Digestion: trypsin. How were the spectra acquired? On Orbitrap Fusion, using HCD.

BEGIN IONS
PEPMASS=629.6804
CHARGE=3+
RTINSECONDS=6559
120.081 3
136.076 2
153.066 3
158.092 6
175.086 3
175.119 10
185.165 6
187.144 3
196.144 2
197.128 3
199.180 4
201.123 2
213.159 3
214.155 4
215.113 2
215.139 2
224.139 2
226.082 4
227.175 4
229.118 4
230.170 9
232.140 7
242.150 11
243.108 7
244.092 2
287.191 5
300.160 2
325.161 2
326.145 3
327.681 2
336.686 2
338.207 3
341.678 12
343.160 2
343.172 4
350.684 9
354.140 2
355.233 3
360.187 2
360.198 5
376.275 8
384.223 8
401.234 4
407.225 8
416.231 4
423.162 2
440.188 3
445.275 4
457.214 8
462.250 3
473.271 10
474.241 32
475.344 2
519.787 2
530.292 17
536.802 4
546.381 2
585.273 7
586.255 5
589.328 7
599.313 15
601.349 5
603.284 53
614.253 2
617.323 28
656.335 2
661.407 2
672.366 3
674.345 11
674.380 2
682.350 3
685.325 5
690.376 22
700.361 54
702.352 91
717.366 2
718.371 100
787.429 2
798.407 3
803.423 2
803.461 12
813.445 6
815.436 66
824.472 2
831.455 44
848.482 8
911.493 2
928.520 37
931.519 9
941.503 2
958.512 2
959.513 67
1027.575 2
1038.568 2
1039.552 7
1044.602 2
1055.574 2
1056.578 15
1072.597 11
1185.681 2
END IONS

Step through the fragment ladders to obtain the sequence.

Neutral precursor mass: 1886.019 Da, from m/z 629.6804 at charge 3+.

The y series goes from the C-terminus, and its starting value is water plus a proton (19.018):
y1 175.119: +156.101 = R
y2 232.140: +57.021 = G
y3 360.198: +128.058 = Q
y4 474.241: +114.043 = N
y5 603.284: +129.043 = E
y6 702.352: +99.068 = V
y7 815.436: +113.084 = L/I
y8 928.520: +113.084 = L/I
y9 1056.578: +128.058 = Q
From the last y ion to the whole peptide (MH+): 830.45 = a stretch of undetermined residues

b ions, from the N-terminus, starting at a proton (1.007):
b1 287.191: +286.184 = G with the terminal +229.16
b2 473.271: +186.080 = W
b3 530.292: +57.021 = G
b4 617.323: +87.031 = S
b5 718.371: +101.048 = T
b6 831.455: +113.084 = L/I
b7 959.513: +128.058 = Q
b8 1072.597: +113.084 = L/I
b9 1185.681: +113.084 = L/I

[TMT6plex]-GWGSTLQLLVENQGR matches; calculated mass 1886.021 Da. Note that the steps do not separate L from I.

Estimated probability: 0.99
Annotated peaks: [(718.37, "b5"), (702.35, "y6"), (959.51, "b7"), (815.44, "y7"), (700.36, "b5-H2O"), (603.28, "y5"), (831.46, "b6"), (928.52, "y8"), (474.24, "y4"), (617.32, "b4"), (690.38, "a5"), (530.29, "b3"), (1056.58, "y9"), (599.31, "b4-H2O"), (803.46, "a6"), (1072.60, "b8"), (242.15, "internal-LQ"), (175.12, "y1"), (473.27, "b2"), (230.17, "cleaved tag"), (931.52, "a7"), (457.21, "y4-NH3"), (1039.55, "y9-NH3"), (585.27, "y5-H2O"), (589.33, "a4"), (232.14, "y2"), (243.11, "internal-NQ"), (813.45, "b6-H2O"), (158.09, "y1-NH3"), (185.17, "internal-LV-CO"), (360.20, "y3"), (685.33, "y6-NH3"), (586.26, "y5-NH3"), (287.19, "b1"), (343.17, "y3-NH3"), (226.08, "internal-EN-H2O"), (214.16, "internal-LQ-CO"), (199.18, "internal-LL-CO"), (445.28, "a2"), (229.12, "internal-VE"), (227.18, "internal-LL"), (187.14, "internal-TL-CO"), (197.13, "internal-TL-H2O"), (798.41, "y7-NH3"), (355.23, "internal-LQL"), (213.16, "internal-LV"), (201.12, "internal-VE-CO"), (215.14, "internal-TL"), (1038.57, "y9-H2O"), (343.16, "internal-VEN"), (1044.60, "a8"), (911.49, "y8-NH3"), (215.11, "y2-NH3"), (1185.68, "b9"), (1055.57, "b8-NH3"), (519.79, "y9-H2O++"), (941.50, "b7-H2O"), (244.09, "internal-EN")]